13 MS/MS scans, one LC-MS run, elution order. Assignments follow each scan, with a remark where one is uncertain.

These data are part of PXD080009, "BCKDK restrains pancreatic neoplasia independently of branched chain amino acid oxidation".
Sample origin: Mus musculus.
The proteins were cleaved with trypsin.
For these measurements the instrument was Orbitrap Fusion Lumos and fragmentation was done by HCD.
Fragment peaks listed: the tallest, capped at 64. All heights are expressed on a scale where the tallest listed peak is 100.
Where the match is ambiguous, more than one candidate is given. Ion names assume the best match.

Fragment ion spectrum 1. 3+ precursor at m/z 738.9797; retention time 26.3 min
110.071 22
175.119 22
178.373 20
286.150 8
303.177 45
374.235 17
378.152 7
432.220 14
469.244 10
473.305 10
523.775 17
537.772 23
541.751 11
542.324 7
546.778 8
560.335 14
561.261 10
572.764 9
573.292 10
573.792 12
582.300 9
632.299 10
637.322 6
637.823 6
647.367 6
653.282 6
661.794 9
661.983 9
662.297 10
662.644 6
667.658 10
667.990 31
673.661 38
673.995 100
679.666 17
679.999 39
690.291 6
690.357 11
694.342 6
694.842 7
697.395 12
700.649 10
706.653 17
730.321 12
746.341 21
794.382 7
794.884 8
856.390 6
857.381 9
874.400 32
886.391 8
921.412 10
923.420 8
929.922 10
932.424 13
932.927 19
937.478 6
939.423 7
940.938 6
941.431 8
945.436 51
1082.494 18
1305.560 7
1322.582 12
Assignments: y1 = 175.119, y2 = 303.177, y3 = 432.220, y4 = 561.261, y5 = 632.299, y6 = 746.341, y7 = 874.400, y8 = 945.436, y9 = 1082.494, y9++ = 541.751, y2-NH3 = 286.150, y7-H2O = 856.390, y12-H3PO4 = 1322.582, y12-H3PO4++ = 661.794, y13-H3PO4++ = 730.321, b2-H3PO4 = 473.305, b3-H3PO4 = 560.335, b4-H3PO4 = 697.395, b6-H3PO4 = 921.412, imm(H) = 110.071, y12-H3PO4++ 13C = 662.297
Suggested sequence: (+304.21)-S(+79.97)VSHGS(+79.97)NHAQNAEEQR (uncertain, 55%); (+304.21)-SVS(+79.97)HGS(+79.97)NHAQNAEEQR (uncertain, 45%)
Too few site-determining ions to place the modification firmly.

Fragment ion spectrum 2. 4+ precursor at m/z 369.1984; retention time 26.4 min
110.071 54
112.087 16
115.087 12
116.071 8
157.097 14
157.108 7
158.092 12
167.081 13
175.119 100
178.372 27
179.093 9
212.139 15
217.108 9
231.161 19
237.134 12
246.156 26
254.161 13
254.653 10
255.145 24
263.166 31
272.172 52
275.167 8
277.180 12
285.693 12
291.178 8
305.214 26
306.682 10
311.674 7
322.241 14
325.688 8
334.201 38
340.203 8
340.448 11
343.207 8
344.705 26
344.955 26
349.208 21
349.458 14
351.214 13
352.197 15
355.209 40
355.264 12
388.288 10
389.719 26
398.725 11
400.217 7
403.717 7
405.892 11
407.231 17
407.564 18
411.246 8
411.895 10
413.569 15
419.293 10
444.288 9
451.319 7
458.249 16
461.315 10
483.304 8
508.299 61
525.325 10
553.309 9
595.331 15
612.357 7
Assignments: y1 = 175.119, y2 = 272.172, y4 = 525.325, y4++ = 263.166, y5 = 612.357, y5++ = 306.682, y6++ = 355.209, b1 = 461.315, b1++ = 231.161, y1-H2O = 157.108, y1-NH3 = 158.092, y2-H2O = 254.161, y2-NH3 = 255.145, y3-NH3 = 411.246, y4-NH3 = 508.299, y4-NH3++ = 254.653, y5-NH3 = 595.331, y7-H3PO4++ = 389.719, y8-H3PO4++ = 458.249, b2-NH3++ = 291.178, b3-H3PO4++ = 334.201, parent-H3PO4++++ = 344.705, PRP internal = 351.214, imm(H) = 110.071, imm(R-NH3) = 112.087, tag ion = 305.214, parent-H3PO4++++ 13C = 344.955
Suggested sequence: (+304.21)-RHS(+79.97)PSPRPR (secure, 98%)
Calculated monoisotopic mass: 1472.7686 Da
Intensity explained: 61%

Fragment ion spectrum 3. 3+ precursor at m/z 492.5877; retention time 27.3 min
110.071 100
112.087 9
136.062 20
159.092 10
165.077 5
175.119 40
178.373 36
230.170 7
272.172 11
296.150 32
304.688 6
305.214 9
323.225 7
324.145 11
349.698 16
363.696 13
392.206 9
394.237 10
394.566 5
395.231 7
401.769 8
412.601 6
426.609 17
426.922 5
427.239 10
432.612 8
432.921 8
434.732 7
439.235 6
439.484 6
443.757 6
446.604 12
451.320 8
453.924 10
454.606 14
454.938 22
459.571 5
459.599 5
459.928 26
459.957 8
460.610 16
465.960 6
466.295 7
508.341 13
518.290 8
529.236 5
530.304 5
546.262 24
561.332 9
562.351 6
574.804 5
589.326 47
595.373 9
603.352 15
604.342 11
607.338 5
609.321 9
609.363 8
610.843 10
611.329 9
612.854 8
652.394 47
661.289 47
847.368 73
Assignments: y1 = 451.320, y2 = 508.341, y3 = 595.373, y4 = 652.394, y5++ = 395.231, b2 = 529.236, b3-H3PO4 = 518.290, b4-H3PO4 = 589.326, b5-H3PO4++ = 363.696, b6-H3PO4++ = 392.206, parent-H3PO4+++ = 459.928, imm(H) = 110.071, tag ion = 305.214
Suggested sequence: (+304.21)-S(+79.97)GSAHGSGK(+304.21) (favoured, 70%); (+304.21)-SGS(+79.97)AHGSGK(+304.21) (outside chance, 30%)
Too few site-determining ions to place the modification firmly.

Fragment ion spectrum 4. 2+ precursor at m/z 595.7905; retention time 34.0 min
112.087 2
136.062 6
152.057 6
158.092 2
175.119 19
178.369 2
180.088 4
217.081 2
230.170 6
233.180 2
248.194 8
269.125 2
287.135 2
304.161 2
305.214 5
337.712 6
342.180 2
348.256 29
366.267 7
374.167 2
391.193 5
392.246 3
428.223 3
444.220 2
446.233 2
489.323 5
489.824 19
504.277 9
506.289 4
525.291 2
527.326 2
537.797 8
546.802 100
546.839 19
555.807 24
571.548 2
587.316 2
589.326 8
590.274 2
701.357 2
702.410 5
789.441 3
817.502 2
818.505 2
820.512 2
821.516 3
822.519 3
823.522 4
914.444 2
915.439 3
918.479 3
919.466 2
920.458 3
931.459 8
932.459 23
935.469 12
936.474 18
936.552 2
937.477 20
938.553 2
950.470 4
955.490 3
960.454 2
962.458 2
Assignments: y1 = 175.119, y2 = 304.161, y3 = 391.193, y4 = 504.277, b1 = 392.246, b2 = 506.289, y1-NH3 = 158.092, y2-NH3 = 287.135, y3-NH3 = 374.167, y5-H3PO4 = 587.316, y6-H3PO4 = 701.357, b3-H3PO4 = 589.326, b4-H3PO4 = 702.410, b5-H3PO4 = 789.441, b6-H3PO4 = 918.479, parent-H3PO4++ = 546.802, imm(R-NH3) = 112.087, tag ion = 305.214
Suggested sequence: (+304.21)-SNT(+79.97)LSER (probable, 95%); (+304.21)-SNT(+79.97)ISER (outside chance, 5%)
I/L variants: identical fragment masses.
Calculated monoisotopic mass: 1189.5665 Da
Intensity explained: 38%

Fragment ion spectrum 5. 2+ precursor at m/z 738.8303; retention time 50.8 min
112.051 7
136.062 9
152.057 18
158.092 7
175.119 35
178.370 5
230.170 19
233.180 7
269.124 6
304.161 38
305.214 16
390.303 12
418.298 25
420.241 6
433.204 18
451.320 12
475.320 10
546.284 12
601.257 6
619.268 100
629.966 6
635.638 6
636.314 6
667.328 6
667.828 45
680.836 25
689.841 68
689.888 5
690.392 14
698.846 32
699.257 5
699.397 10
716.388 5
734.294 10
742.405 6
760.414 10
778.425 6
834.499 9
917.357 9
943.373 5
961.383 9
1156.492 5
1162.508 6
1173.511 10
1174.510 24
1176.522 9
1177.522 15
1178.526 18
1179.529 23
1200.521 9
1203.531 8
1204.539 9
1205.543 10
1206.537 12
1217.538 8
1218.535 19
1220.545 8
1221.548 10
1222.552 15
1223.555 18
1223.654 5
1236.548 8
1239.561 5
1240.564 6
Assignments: y1 = 175.119, y2 = 304.161, y3 = 433.204, y5 = 619.268, y6 = 734.294, b1 = 418.298, b2 = 475.320, y1-NH3 = 158.092, y5-H2O = 601.257, y9-H3PO4 = 961.383, b5-H3PO4 = 760.414, a1 = 390.303, parent-H3PO4++ = 689.841, tag ion = 305.214
Suggested sequence: (+304.21)-LGTS(+79.97)DGEEER (favoured, 75%); (+304.21)-LGT(+79.97)SDGEEER (outside chance, 25%)
Too few site-determining ions to place the modification firmly.

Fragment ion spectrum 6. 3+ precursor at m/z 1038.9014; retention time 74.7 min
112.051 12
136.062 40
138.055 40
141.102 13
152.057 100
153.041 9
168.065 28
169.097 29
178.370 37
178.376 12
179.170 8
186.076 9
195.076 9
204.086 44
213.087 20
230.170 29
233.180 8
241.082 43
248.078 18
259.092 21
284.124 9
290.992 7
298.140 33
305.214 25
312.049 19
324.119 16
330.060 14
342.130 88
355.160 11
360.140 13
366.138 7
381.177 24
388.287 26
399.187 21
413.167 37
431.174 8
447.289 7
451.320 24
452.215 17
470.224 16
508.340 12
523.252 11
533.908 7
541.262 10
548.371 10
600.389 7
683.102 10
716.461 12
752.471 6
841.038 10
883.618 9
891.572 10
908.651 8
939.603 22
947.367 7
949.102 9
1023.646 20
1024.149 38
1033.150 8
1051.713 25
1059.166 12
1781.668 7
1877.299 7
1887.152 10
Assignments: y1 = 451.320, y2 = 883.618, y4 = 1051.713, b2 = 259.092, b3 = 360.140, b4 = 431.174, y9-H3PO4++ = 939.603, y11-H3PO4++ = 1023.646, y12-H3PO4++ = 1059.166, b2-H2O = 241.082, b3-H2O = 342.130, b4-H2O = 413.167, PAE internal = 298.140, ETAP internal = 399.187, PAETA internal = 470.224, PAETAA internal = 541.262, tag ion = 305.214, y11-H3PO4++ 13C = 1024.149
Suggested sequence: (+42.01)-SETAPAETAAPAPVEK(+304.21)S(+79.97)PAK(+304.21)K(+304.21) (probable, 90%)
Calculated monoisotopic mass: 3113.6831 Da
Intensity explained: 37%

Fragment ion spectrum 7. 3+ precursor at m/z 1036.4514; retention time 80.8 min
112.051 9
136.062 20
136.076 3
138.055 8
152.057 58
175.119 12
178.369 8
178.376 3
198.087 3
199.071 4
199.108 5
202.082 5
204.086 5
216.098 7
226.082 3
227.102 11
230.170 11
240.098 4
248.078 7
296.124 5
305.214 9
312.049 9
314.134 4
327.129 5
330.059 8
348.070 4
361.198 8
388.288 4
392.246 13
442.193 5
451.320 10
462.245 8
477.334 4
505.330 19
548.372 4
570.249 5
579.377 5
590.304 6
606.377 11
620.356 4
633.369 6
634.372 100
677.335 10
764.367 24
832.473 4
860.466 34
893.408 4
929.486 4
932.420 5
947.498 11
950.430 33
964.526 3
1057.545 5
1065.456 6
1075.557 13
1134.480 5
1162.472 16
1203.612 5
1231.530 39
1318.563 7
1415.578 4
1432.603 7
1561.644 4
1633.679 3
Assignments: y1 = 175.119, y2 = 361.198, y3 = 462.245, y4 = 590.304, y5 = 677.335, y6 = 764.367, y7 = 893.408, y8 = 950.430, y9 = 1065.456, b1 = 392.246, b2 = 505.330, b3 = 634.372, b5 = 860.466, b6 = 947.498, b7 = 1075.557, b8 = 1203.612, y8-H2O = 932.420, y10-H3PO4 = 1134.480, y11-H3PO4 = 1231.530, y12-H3PO4 = 1318.563, y13-H3PO4 = 1432.603, y14-H3PO4 = 1561.644, b6-H2O = 929.486, b7-H2O = 1057.545, a2 = 477.334, a3 = 606.377, a5 = 832.473, SQ-H2O internal = 198.087, EP-CO internal = 199.108, NS internal = 202.082, SQ internal = 216.098, EP internal = 227.102, PES-H2O internal = 296.124, PES internal = 314.134, PESQ internal = 442.193, PESQQ internal = 570.249, tag ion = 305.214
Suggested sequence: (+304.21)-SLEPESQQSSAENSPS(+79.97)DGESSQTWR (secure, 98%)
Calculated monoisotopic mass: 3106.3325 Da
Intensity explained: 67%

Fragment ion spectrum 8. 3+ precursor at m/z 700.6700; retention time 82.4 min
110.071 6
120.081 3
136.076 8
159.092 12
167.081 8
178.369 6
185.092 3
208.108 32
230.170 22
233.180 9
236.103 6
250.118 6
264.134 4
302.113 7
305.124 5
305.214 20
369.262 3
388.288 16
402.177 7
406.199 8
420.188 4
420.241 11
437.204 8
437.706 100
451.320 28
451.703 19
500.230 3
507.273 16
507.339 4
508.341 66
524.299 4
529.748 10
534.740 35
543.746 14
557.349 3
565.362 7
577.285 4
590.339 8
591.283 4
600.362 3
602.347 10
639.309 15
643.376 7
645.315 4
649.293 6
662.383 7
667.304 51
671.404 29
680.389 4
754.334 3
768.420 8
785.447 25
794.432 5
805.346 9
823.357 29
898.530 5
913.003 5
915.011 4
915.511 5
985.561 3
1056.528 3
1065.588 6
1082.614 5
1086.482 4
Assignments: y1 = 451.320, y2 = 508.341, y3 = 671.404, y4 = 785.447, y5 = 898.530, y6 = 985.561, y7 = 1082.614, y8++ = 590.339, b1 = 420.241, b2 = 507.273, b3 = 667.304, b4 = 754.334, y4-NH3 = 768.420, y7-NH3 = 1065.588, b3-H2O = 649.293, b5-H3PO4 = 823.357, a3 = 639.309, PS-H2O internal = 167.081, PS internal = 185.092, imm(Y) = 136.076, tag ion = 305.214
Suggested sequence: (+304.21)-DSC(+57.02)SS(+79.97)PPSLNYGK(+304.21) (secure, 98%)
Calculated monoisotopic mass: 2098.9892 Da
Intensity explained: 45%

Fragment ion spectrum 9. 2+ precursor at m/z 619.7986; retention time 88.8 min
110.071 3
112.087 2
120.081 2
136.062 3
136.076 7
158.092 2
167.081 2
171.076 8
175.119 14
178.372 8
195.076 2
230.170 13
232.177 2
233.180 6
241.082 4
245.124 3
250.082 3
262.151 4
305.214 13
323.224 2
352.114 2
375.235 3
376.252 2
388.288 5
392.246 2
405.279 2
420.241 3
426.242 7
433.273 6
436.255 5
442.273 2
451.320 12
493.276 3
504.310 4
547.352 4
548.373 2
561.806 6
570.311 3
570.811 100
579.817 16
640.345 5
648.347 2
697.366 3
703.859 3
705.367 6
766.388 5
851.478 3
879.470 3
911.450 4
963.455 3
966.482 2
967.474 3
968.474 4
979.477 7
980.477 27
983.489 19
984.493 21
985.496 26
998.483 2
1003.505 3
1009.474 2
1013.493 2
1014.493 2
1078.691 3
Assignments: y1 = 175.119, y2 = 262.151, y3 = 375.235, b1 = 436.255, b2 = 493.276, b3 = 640.345, b4 = 697.366, y1-NH3 = 158.092, y2-NH3 = 245.124, y6-H3PO4 = 648.347, y7-H3PO4 = 705.367, b5-H3PO4 = 766.388, b6-H3PO4 = 879.470, parent-H3PO4++ = 570.811, imm(R-NH3) = 112.087, imm(F) = 120.081, tag ion = 305.214
Suggested sequence: (+304.21)-MGFGS(+79.97)ISR (secure, 99%)
Calculated monoisotopic mass: 1237.5851 Da
Intensity explained: 39%

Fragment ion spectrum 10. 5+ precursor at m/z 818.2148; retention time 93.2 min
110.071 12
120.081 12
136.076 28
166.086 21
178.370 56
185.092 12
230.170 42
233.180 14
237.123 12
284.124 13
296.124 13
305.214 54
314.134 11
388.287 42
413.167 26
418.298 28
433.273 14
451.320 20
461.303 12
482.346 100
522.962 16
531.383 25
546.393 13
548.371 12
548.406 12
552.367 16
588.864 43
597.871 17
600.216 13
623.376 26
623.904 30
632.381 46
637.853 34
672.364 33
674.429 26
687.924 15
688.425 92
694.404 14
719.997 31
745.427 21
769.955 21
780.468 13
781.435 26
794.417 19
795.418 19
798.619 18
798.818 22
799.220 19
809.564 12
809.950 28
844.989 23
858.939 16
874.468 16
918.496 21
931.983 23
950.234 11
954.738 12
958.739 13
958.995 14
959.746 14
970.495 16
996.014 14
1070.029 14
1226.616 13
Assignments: y3 = 694.404, y4 = 781.435, y5 = 918.496, y8+++ = 522.962, y11++ = 970.495, b1 = 418.298, b2 = 531.383, b3++ = 482.346, b6++ = 623.904, b7++ = 688.425, b9++ = 780.468, b10++ = 844.989, y13-NH3++ = 1070.029, parent-H3PO4^5 = 798.619, PGE internal = 284.124, EPS-H2O internal = 296.124, EPS internal = 314.134, PGEE internal = 413.167, imm(H) = 110.071, imm(Y) = 136.076, tag ion = 305.214, parent-H3PO4^5 13C = 798.818
Suggested sequence: (+304.21)-LLK(+304.21)PGEEPSEY(+79.97)TDEEDTK(+304.21)DHSK(+304.21)QD (probable, 90%); (+304.21)-LLK(+304.21)PGEEPSEYT(+79.97)DEEDTK(+304.21)DHSK(+304.21)QD (outside chance, 5%)
Too few site-determining ions to place the modification firmly.
Calculated monoisotopic mass: 4086.0465 Da
Intensity explained: 41%

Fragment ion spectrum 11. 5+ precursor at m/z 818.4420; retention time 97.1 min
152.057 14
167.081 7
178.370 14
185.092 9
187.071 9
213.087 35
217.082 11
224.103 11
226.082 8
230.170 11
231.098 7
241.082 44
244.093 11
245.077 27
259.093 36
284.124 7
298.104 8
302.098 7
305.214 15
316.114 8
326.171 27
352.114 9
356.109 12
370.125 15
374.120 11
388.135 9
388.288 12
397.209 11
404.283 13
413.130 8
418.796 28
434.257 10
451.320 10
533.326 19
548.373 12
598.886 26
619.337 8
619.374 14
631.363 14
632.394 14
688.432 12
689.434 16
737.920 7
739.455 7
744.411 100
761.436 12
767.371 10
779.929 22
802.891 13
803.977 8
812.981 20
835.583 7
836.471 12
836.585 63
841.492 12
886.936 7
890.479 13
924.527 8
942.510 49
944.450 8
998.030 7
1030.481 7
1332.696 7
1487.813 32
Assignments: y1 = 451.320, y2 = 548.373, y9++ = 631.363, y11 = 1487.813, y11++ = 744.411, y12++ = 779.929, y13++ = 836.471, y15++ = 942.510, b1 = 404.283, b2 = 836.585, b2++ = 418.796, b11++ = 890.479, y16-NH3++ = 998.030, b6-H3PO4++ = 598.886, b8-H2O++ = 737.920, b10-H3PO4++ = 812.981, b11-H3PO4++ = 841.492, PS-H2O internal = 167.081, PS internal = 185.092, EG internal = 187.071, PD internal = 213.087, TE internal = 231.098, EE-H2O internal = 241.082, EE internal = 259.093, EGP internal = 284.124, PDL internal = 326.171, PDLA internal = 397.209, tag ion = 305.214
Suggested sequence: (+304.21)-VK(+304.21)PPPS(+79.97)PTTEGPSLQPDLAPEEAAGTQRPK(+304.21) (probable, 90%)
Calculated monoisotopic mass: 4087.1813 Da
Intensity explained: 62%

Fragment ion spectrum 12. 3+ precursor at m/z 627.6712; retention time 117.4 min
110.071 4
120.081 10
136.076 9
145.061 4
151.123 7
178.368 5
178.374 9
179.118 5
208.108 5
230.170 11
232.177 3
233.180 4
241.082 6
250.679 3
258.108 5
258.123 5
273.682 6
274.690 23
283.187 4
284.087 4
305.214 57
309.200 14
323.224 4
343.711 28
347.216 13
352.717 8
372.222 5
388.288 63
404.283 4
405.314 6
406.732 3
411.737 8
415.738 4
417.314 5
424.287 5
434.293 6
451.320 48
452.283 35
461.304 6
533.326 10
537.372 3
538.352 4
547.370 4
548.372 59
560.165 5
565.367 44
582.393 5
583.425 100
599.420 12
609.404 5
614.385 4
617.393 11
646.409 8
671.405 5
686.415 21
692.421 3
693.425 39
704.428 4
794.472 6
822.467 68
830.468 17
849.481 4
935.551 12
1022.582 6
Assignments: y1 = 451.320, y2 = 548.372, y2++ = 274.690, b1 = 452.283, b2 = 565.367, b3 = 693.425, b4 = 822.467, b5 = 935.551, b6 = 1022.582, y1-NH3 = 434.293, y3-H3PO4 = 617.393, y3-H3PO4++ = 309.200, y4-H3PO4 = 704.428, y4-H3PO4++ = 352.717, a1 = 424.287, a2 = 537.372, a4 = 794.472, SG internal = 145.061, QE internal = 258.108, imm(F) = 120.081, tag ion = 305.214
Suggested sequence: (+304.21)-FIQELSGSS(+79.97)PK(+304.21) (secure, 98%)
Calculated monoisotopic mass: 1879.9942 Da
Intensity explained: 51%

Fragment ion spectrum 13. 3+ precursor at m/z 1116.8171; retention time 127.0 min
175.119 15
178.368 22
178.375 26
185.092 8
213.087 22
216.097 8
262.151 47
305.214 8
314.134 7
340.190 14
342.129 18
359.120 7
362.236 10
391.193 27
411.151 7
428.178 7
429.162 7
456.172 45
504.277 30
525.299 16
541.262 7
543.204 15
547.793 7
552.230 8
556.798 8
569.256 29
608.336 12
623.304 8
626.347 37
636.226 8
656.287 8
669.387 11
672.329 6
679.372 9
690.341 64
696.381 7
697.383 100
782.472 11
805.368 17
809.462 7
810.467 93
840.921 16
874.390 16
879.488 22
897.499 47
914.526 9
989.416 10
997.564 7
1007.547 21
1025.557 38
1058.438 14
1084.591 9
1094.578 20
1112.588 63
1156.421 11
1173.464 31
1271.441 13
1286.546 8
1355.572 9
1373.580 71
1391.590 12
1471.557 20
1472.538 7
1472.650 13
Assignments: y1 = 175.119, y2 = 262.151, y3 = 391.193, y4 = 504.277, y6 = 690.341, y7 = 805.368, b1 = 362.236, b2 = 525.299, b3 = 626.347, b4 = 697.383, b5 = 810.467, b6 = 897.499, b7 = 1025.557, b8 = 1112.588, y6-H2O = 672.329, y8-H3PO4 = 874.390, y9-H3PO4 = 989.416, y10-H3PO4 = 1156.421, y11-H3PO4 = 1271.441, y11-H3PO4++ = 636.226, y13-H3PO4 = 1471.557, b3-H2O = 608.336, b4-H2O = 679.372, b6-H2O = 879.488, b7-H2O = 1007.547, b8-H2O = 1094.578, a4 = 669.387, a5 = 782.472, a7 = 997.564, a8 = 1084.591, SP internal = 185.092, PD internal = 213.087, SQ internal = 216.097, PDE internal = 342.129, DEN internal = 359.120, QSPD internal = 428.178, SPDE internal = 429.162, PDEN internal = 456.172, PDENL internal = 569.256, tag ion = 305.214
Suggested sequence: (+304.21)-GYTALSQSPDENLVSLDS(+79.97)DS(+79.97)DGELESR (secure, 99%)
Calculated monoisotopic mass: 3347.4292 Da
Intensity explained: 74%